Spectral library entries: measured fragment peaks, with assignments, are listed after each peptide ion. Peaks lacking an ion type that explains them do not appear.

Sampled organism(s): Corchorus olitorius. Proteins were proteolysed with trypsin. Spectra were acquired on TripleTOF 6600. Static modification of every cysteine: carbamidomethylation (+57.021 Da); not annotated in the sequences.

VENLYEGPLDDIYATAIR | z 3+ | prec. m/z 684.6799
(201.121 0.03) [a2],(229.117 0.08) [b2],(257.163 0.01) [y5-H2O^2],(339.174 0.01) [y6-NH3^2],(343.170 0.06) [b3],
(359.243 0.01) [y3],(441.200 0.01) [PLDD internal],(460.291 0.05) [y4],(531.320 0.32) [y5],(694.378 1.00) [y6],
(805.385 0.01) [b7],(807.461 0.01) [y7],(1037.523 0.02) [y9]
Est. probability: 99%